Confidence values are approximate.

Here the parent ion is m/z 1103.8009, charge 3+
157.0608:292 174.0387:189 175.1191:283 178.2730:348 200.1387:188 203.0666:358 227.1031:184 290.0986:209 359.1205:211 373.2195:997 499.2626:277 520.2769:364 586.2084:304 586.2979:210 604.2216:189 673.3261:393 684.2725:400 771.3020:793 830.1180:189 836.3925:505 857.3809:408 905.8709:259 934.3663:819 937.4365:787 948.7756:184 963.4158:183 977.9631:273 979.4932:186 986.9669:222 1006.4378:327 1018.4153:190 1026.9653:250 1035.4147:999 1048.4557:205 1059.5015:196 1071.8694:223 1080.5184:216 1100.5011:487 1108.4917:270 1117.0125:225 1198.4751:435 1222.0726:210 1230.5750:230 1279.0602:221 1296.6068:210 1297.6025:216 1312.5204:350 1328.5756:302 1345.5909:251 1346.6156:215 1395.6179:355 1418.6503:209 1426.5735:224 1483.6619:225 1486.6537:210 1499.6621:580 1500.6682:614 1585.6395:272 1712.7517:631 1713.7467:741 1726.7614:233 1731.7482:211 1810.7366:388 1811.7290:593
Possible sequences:
1. SDSSGSTMNLDYKLPESANNYTYSSGS[Phospho]PTR: 95%
Modifications: phosphorylation on S27
Theoretical neutral mass: 3308.3817 Da
Precursor mass error: -0.2 ppm
Intensity explained: 64%
Neutral mass: 3308.381 Da
Ions assigned: y9 1035.4147, y3 373.2195, y8 934.3663, y7 771.3020, y9-H3PO4 937.4365, y16-H3PO4 iso1 1713.7467, y16-H3PO4 1712.7517, b14 iso1 1500.6682, y16 iso1 1811.7290, b14 1499.6621, y8-H3PO4 836.3925, y10-H3PO4 1100.5011, y10 1198.4751, y6 684.2725, y7-H3PO4 673.3261, y16 1810.7366, LDYK internal 520.2769, b2 203.0666, y11 1312.5204, y12-H3PO4 1328.5756, y1 175.1191, y5-H3PO4 499.2626, y16++ 905.8709, y12 1426.5735, y22++ 1279.0602, b4-H2O 359.1205, y6-H3PO4 586.2979, y14-H3PO4 1486.6537, b3 290.0986, b7-H2O 604.2216, PE internal 227.1031

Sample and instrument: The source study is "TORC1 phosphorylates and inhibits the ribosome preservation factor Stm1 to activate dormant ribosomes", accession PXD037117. The study's record names Saccharomyces cerevisiae and Homo sapiens. Experimental condition: extract: phosphopeptides (Fe(III)-IMAC enrichment). MS used: Orbitrap Fusion Lumos.